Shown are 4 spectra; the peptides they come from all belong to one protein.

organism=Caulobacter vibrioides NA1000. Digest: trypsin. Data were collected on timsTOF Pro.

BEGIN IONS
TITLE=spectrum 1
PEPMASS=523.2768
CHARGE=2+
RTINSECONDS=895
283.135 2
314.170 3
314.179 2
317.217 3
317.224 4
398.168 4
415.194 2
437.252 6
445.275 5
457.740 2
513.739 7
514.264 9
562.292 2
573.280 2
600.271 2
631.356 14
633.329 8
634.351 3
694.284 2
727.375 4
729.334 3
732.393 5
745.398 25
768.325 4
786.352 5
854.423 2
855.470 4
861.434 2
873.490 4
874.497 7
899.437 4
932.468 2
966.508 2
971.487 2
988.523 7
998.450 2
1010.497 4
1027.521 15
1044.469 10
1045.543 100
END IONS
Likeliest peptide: GDKNWQGIK
Conf.: confident
Peaks accounted for: precursor at 1045.543; y6 at 745.398; y5 at 631.356; precursor-H2O++ at 514.264; y8 at 988.523; y7++ at 437.252; y4 at 445.275; b7 at 786.352; b4-NH3 at 398.168; b8 at 899.437; y7 at 873.490; y3 at 317.217; b6 at 729.334; y8-NH3 at 971.487; b4 at 415.194

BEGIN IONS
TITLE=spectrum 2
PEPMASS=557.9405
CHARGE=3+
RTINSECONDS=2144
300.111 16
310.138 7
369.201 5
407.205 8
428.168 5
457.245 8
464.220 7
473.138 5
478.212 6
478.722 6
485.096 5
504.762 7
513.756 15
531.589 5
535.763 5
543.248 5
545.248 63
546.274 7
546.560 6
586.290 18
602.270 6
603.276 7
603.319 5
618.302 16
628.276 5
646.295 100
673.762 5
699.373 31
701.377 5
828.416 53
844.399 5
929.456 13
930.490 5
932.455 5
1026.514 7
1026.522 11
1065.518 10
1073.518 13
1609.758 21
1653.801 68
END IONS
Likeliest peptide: C(cam)RIDTPTELEYFK
Conf.: confident
Peaks accounted for: b5 at 646.295; b4 at 545.248; y6 at 828.416; y5 at 699.373; y4 at 586.290; b2-NH3 at 300.111; a5 at 618.302; y8++ at 513.756; y7 at 929.456; y3 at 457.245; y8-H2O++ at 504.762; y8 at 1026.514; b8-H2O++ at 478.212; b7 at 844.399; b5-H2O at 628.276

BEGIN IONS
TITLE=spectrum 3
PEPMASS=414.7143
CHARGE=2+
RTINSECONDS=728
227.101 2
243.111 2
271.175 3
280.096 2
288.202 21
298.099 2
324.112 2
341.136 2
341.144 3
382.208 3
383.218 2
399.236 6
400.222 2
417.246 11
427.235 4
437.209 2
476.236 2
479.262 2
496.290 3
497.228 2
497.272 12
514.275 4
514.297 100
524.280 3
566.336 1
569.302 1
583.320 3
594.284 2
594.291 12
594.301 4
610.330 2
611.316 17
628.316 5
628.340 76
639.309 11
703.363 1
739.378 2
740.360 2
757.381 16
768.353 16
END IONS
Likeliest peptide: AENPELR
Conf.: confident
Peaks accounted for: y4 at 514.297; y5 at 628.340; y2 at 288.202; y5-NH3 at 611.316; y6 at 757.381; y4-NH3 at 497.272; y3 at 417.246; y3-H2O at 399.236; y2-NH3 at 271.175; y4-H2O at 496.290; internal ENP at 341.144; y6-NH3 at 740.360; internal PE at 227.101; y6-H2O at 739.378; y5-H2O at 610.330; b3-NH3 at 298.099; y3-NH3 at 400.222

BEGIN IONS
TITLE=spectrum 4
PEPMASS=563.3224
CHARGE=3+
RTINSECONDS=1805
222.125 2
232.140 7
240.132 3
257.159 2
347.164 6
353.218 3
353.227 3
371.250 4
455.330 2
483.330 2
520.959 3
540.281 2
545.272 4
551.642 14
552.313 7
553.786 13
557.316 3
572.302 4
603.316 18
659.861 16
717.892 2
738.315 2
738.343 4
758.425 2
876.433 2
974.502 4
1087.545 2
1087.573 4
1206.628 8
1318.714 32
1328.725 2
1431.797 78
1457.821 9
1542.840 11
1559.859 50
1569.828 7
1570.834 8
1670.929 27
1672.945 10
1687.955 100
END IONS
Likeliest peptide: KQLIVELYRPTDGR
Conf.: confident
Peaks accounted for: precursor at 1687.955; y12 at 1431.797; y13 at 1559.859; y11 at 1318.714; y10++ at 603.316; y11++ at 659.861; y9++ at 553.786; y13-NH3 at 1542.840; y2 at 232.140; y3 at 347.164; y5 at 545.272; b2-NH3 at 240.132; precursor-H2O+++ at 557.316; b3-NH3 at 353.218; b2 at 257.159; b4 at 483.330

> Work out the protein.
Aconitate hydratase (acnA, A0A0H3CE29).

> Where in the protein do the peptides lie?
AENPELR (407-413), GDKNWQGIK (618-626), KQLIVELYRPTDGR (846-859), CRIDTPTELEYFK (867-879).

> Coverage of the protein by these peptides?
Out of 895 residues, 43; that is 5%.